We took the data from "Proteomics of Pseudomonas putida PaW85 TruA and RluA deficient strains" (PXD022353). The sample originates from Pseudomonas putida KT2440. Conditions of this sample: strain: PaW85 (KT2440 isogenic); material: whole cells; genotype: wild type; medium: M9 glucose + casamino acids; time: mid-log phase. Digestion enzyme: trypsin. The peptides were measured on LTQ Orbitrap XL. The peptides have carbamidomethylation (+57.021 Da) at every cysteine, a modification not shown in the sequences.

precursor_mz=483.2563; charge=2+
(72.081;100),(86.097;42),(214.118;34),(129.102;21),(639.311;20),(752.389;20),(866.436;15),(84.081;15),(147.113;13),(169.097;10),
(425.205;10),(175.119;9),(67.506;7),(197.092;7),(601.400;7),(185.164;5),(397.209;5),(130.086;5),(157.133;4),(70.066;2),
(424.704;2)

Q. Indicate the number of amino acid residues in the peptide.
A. 8 residues.

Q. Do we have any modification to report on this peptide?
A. None to report.

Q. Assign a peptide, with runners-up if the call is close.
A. VNINQYSK
P(correct): 99%

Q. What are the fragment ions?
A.
imm V: 72.081
imm K-NH3: 84.081
imm L/I: 86.097
y(1)-H2O: 129.102
y(1)-NH3: 130.086
y(1): 147.113
b(2)-NH3: 197.092
b(2): 214.118
y(3): 397.209
y(7)-NH3^2+: 425.205
y(5): 639.311
y(6): 752.389
y(7): 866.436

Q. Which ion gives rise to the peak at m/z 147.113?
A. m/z 147.113 is assigned as y(1), that is, the last residue (K), charge 1+.

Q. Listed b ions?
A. b2.

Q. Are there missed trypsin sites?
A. No site was missed.

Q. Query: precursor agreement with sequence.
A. Referenced to the computed m/z of 483.2562, the error is +0.3 ppm.